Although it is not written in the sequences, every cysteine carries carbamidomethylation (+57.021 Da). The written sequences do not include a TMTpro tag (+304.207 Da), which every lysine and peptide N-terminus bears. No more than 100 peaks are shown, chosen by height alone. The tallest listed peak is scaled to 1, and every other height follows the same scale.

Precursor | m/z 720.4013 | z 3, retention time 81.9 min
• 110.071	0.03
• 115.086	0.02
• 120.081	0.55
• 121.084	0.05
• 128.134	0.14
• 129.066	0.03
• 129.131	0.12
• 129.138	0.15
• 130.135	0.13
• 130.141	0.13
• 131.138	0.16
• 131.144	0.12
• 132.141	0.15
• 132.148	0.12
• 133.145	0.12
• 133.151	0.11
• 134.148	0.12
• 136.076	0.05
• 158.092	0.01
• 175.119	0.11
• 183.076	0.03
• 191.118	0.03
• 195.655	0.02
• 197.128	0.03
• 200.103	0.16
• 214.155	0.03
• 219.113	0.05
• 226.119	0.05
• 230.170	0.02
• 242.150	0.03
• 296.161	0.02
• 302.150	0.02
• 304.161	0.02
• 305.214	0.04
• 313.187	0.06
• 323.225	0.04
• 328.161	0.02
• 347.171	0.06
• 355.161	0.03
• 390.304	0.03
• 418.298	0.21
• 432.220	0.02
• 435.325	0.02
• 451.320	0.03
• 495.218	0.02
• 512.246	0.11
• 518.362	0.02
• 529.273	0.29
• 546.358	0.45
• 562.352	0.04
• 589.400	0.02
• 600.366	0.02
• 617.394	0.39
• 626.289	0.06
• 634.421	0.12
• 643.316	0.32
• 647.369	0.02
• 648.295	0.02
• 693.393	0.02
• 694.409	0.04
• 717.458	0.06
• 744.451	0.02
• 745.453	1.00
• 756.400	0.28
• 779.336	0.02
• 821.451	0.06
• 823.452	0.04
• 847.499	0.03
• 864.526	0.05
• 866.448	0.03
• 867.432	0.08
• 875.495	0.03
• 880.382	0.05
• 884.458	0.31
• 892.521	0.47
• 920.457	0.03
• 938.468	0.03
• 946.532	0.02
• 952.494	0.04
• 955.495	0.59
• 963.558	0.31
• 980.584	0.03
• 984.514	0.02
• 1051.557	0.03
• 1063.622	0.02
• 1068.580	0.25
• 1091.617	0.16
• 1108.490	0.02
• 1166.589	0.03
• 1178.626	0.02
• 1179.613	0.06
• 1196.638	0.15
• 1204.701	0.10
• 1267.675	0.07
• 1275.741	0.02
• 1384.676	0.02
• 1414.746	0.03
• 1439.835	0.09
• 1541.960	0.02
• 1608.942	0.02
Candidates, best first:
1. IQAQFAQLAQLNPQER | firm, 99%
Molecular formula: C89[13C]7H156N26[15N]2O28 | Explained intensity: 89% | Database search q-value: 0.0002 | Neutral mass: 2158.182 Da | Residues the ladder does not order: none
Annotated peaks: immonium F = 120.081; immonium F isotope = 121.084; tag reporter = 128.134; tag reporter = 129.131; tag reporter = 129.138; tag reporter = 130.135; tag reporter = 130.141; tag reporter = 131.138; tag reporter = 131.144; tag reporter = 132.141; tag reporter = 132.148; tag reporter = 133.145; tag reporter = 133.151; tag reporter = 134.148; y1-NH3 = 158.092; y1 = 175.119; int FA-CO = 191.118; int QA = 200.103; int QL-CO = 214.155; int FA = 219.113; int PQ = 226.119; int QL = 242.150; y2 = 304.161; cleaved tag = 305.214; int AQL = 313.187; int QAQ = 328.161; int AQF = 347.171; int PQE = 355.161; a1 = 390.304; b1 = 418.298; y3 = 432.220; y4-NH3 = 512.246; a2 = 518.362; y4 = 529.273; b2 = 546.358; a3 = 589.400; b3-NH3 = 600.366; b3 = 617.394; y5-NH3 = 626.289; y5 = 643.316; a4 = 717.458; b4 = 745.453; y6 = 756.400; a5 = 864.526; y7-H2O = 866.448; y7-NH3 = 867.432; b5-NH3 = 875.495; y7 = 884.458; b5 = 892.521; y8-NH3 = 938.468; b6-NH3 = 946.532; y8 = 955.495; b6 = 963.558; y9-NH3 = 1051.557; a7 = 1063.622; y9 = 1068.580; b7 = 1091.617; y10-H2O = 1178.626; y10-NH3 = 1179.613; y10 = 1196.638; b8 = 1204.701; y11 = 1267.675; b9 = 1275.741; y12 = 1414.746
Likely co-fragmented peptide: IEFEEVDITMSEEQR, charge 3, m/z 720.35; its peaks: y5 = 648.295; b3 = 694.409; y6 = 779.336; b4 = 823.452; y7 = 880.382; b5 = 952.494; y9 = 1108.490; b7 = 1166.589

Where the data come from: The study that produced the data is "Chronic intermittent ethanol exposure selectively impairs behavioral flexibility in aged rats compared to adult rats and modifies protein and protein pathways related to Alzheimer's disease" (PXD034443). Sampled organism(s): Rattus norvegicus. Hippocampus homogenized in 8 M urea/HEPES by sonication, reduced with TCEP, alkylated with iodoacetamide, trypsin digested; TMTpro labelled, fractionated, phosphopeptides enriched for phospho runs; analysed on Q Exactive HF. Conditions of this sample: material: hippocampus; time: aged (70 weeks old at start); tmt mix: ethanol gavage and water gavage rats; fraction: 11. The protease here was trypsin. The spectra were recorded on Q Exactive HF.